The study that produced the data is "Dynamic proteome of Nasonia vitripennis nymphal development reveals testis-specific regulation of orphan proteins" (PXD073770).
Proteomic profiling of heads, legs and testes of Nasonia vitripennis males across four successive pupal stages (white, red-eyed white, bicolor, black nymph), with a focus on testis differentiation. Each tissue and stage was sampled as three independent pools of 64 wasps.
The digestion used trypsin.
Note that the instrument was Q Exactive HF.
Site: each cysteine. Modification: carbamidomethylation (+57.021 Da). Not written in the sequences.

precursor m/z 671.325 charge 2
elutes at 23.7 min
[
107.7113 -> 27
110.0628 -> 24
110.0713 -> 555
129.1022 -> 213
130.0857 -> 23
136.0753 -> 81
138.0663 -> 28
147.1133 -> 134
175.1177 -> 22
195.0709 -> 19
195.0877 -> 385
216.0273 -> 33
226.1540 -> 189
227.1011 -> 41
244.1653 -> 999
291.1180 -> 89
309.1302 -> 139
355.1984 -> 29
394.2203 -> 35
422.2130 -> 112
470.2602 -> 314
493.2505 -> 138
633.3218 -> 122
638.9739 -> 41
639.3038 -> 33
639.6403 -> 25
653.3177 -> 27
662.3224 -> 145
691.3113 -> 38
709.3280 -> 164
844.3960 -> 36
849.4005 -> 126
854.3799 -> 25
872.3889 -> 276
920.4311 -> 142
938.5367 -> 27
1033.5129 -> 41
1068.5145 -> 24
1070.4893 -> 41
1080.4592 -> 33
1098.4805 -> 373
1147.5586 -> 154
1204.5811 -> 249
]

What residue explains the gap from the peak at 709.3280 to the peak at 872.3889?
The spacing of 163.0609 matches tyrosine (Y), whose residue mass is 163.0633.

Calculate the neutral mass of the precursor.
1340.635 Da, obtained as 2 × (m/z − 1.00728).

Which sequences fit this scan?
HGNLASEYPEPK
Confidence: 99%

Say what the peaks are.
244.1653 y2, 110.0713 H immonium, 195.0877 b2, 1098.4805 b10, 470.2602 y4, 872.3889 b8, 1204.5811 y11, 129.1022 y1-H2O, 226.1540 y2-H2O, 709.3280 b7, 1147.5586 y10, 662.3224 precursor-H2O++, 920.4311 y8, 309.1302 b3, 493.2505 b5, 147.1133 y1, 849.4005 y7, 633.3218 y5, 422.2130 b4, 291.1180 b3-H2O, 136.0753 Y immonium, 227.1011 int PE, 1033.5129 y9, 1070.4893 a10, 691.3113 b7-H2O, 844.3960 a8, 394.2203 a4, 1080.4592 b10-H2O, 355.1984 y3-H2O, 854.3799 b8-H2O, 130.0857 y1-NH3

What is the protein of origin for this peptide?
Malic enzyme (A0A7M7TDU5), residues 563 to 574; it is shared, with other genes numbering 1.

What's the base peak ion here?
m/z 244.1653 corresponds to y2, i.e. the last 2 residues (PK), charge 1+.

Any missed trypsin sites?
None present.